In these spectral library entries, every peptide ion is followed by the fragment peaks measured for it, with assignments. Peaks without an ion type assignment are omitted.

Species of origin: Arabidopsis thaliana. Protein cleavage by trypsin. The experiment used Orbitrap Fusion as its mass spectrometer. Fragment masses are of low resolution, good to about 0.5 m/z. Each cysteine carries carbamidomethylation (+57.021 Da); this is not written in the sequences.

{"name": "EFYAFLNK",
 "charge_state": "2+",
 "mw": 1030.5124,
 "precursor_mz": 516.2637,
 "masses": [129.18, 136.07, 147.00, 244.19, 249.11, 259.09, 261.11, 277.09, 374.29, 375.21, 422.09, 493.21, 521.29, 522.37, 592.32, 593.37, 755.38, 756.41],
 "heights": [270, 999, 178, 205, 588, 116, 712, 101, 412, 103, 373, 148, 557, 155, 555, 130, 520, 137],
 "ion": ["y1-H2O", "immonium Y", "y1", "y2-NH3", "a2", "b2-H2O", "y2", "b2", "y3", "y3+i", "b3-H2O", "b4-H2O", "y4", "y4+i", "y5", "y5+i", "y6", "y6+i"]}
ID confidence: very high